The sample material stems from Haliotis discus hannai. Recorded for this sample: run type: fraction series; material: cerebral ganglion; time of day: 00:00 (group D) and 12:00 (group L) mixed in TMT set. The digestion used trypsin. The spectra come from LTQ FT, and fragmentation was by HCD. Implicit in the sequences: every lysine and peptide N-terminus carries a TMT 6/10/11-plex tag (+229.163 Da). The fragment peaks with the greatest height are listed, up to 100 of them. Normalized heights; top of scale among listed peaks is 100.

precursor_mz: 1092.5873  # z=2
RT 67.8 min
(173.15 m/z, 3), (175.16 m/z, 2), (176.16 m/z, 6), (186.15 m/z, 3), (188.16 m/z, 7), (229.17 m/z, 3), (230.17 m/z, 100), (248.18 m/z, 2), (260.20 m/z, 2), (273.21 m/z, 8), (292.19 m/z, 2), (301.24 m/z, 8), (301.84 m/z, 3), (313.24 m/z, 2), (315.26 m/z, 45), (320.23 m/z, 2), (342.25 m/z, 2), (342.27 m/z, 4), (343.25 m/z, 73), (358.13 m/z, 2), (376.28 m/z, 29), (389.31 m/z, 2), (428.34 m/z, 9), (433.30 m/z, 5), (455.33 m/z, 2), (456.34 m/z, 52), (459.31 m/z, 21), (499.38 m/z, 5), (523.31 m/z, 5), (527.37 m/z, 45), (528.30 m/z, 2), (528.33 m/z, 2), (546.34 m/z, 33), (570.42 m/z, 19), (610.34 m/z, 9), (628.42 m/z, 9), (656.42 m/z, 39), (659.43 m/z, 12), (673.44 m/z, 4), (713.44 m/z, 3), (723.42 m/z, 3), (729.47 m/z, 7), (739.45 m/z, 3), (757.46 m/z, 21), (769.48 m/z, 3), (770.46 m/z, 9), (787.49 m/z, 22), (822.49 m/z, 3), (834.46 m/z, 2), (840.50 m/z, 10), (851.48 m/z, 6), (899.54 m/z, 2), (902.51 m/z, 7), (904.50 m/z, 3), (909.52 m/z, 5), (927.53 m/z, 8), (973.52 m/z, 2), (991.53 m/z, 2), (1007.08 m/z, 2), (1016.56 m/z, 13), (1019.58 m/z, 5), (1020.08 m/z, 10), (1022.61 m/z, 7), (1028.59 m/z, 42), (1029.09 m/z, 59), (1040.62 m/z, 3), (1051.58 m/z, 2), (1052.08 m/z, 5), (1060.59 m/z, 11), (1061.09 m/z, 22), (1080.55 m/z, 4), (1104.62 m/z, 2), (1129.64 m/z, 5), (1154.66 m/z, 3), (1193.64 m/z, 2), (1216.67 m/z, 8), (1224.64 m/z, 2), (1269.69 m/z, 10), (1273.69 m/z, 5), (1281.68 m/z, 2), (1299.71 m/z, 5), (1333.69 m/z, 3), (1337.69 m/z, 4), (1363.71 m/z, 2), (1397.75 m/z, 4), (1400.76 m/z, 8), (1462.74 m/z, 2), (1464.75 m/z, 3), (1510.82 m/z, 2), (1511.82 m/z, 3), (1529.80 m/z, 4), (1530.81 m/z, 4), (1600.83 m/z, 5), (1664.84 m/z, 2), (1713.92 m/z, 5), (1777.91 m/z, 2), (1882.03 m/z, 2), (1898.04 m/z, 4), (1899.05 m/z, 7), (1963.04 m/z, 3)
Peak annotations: 376.28 y_1 +K, 523.31 y_2 +M[Oxidation], 610.34 y_3 +S, 723.42 y_4 +L, 851.48 y_5 +Q, 1080.55 y_7 +ND, 1193.64 y_8 +I, 343.25 b_1 +I, 456.34 b_2 +L, 527.37 b_3 +A, 656.42 b_4 +E, 757.46 b_5 +T, 904.50 b_6 +M[Oxidation], 991.53 b_7 +S, 1104.62 b_8 +I, 1333.69 b_10 +ND, 459.31 y_2-64, 546.34 y_3-64, 659.43 y_4-64, 787.49 y_5-64, 834.46 y_5-17, 902.51 y_6-64, 1016.56 y_7-64, 1129.64 y_8-64, 1216.67 y_9-64, 1363.71 y_10-64, 1464.75 y_11-64, 1664.84 y_13-64, 1777.91 y_14-64, 739.45 b_5-18, 840.50 b_6-64, 927.53 b_7-64, 973.52 b_7-18, 1040.62 b_8-64, 1154.66 b_9-64, 1269.69 b_10-64, 1397.75 b_11-64, 1510.82 b_12-64, 315.26 a_1, 428.34 a_2, 499.38 a_3, 628.42 a_4, 729.47 a_5, 1060.59 prec-64^2+, 358.13 int NDQ, 230.17 tag ion, 1061.09 prec-64^2+ iso1, 1511.82 b_12-64 iso1
Top hit: ILAETM[Oxidation]SINDQLSM[Oxidation]K
Chance of being right: 0.99
Chemical formula: C87[13C]8H164N20[15N]2O31S2 | Calculated monoisotopic mass: 2183.1583 Da | Mass error: +0.8 ppm | Intensity explained: 69% | Neutral mass: 2183.160 Da